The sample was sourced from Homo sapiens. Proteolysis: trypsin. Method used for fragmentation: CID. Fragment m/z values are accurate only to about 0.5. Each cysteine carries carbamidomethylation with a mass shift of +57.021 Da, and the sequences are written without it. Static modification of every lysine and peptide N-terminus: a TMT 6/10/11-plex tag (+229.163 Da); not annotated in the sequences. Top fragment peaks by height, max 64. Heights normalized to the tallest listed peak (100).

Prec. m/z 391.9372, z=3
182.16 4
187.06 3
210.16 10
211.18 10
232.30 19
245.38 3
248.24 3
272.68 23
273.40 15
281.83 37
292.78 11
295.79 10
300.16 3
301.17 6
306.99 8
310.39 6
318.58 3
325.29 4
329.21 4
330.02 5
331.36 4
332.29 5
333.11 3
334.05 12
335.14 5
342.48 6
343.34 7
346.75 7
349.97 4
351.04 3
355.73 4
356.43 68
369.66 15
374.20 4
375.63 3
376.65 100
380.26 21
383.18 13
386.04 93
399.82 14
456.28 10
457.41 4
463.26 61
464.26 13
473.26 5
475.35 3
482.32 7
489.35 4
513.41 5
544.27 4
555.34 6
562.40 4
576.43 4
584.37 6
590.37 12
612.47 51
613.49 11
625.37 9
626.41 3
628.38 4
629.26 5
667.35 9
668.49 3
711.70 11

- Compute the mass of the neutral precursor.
  Applying (m/z − 1.00728) × 3 yields 1172.790 Da.

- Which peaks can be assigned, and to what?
  376.65 (y1); 463.26 (y2); 232.30 (y2^2); 562.40 (y3); 281.83 (y3^2); 331.36 (y4^2); 343.34 (b1); 456.28 (b2); 513.41 (b3); 612.47 (b4); 306.99 (b4^2); 711.70 (b5); 356.43 (b5^2); 399.82 (b6^2); 386.04 (precursor-18^3); 457.41 (b2 13C); 464.26 (y2 13C); 613.49 (b4 13C)

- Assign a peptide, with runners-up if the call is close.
  LLGVVSK
Confidence: 95%
Also possible: none in contention

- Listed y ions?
  y1, y2, y3 and y4.

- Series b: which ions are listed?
  b1, b2, b3, b4, b5 and b6.